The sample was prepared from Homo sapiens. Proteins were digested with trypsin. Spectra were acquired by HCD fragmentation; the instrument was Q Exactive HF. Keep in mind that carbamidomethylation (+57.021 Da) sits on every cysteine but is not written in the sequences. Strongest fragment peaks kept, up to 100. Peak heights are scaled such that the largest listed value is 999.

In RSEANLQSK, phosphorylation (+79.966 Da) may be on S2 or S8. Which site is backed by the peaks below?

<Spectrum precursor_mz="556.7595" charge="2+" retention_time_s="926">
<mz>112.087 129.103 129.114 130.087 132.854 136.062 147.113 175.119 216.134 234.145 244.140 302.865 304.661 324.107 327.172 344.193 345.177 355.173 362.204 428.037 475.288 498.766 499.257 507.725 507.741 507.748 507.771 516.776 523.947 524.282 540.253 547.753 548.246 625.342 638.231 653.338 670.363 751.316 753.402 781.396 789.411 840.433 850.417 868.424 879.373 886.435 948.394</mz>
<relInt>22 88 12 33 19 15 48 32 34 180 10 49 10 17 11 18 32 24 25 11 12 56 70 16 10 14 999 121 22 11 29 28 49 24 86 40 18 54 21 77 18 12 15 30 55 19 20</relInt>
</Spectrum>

S2, not S8, is consistent with y2+ at 234.145, b5+ at 638.231 and b7+ at 879.373. Site assignment: S2 (RS[+79.9663]EANLQSK).

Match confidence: 0.99
Ions assigned:
Imm-R-NH3	112.087
y1-H2O+	129.103
a1+	129.114
y1-NH3+	130.087
y1+	147.113
y2-H2O+	216.134
y2+	234.145
b2+	324.107
b6-H3PO4++	327.172
y3-H2O+	344.193
y3-NH3+	345.177
b3-H3PO4+	355.173
y3+	362.204
y4+	475.288
prec-H3PO4++	507.771
b5-H3PO4+	540.253
prec-H2O++	547.753
prec-NH3++	548.246
b5+	638.231
b6-H3PO4+	653.338
b6+	751.316
b7-H3PO4+	781.396
y7+	789.411
b8-H3PO4+	868.424
b7+	879.373
b8-H2O+	948.394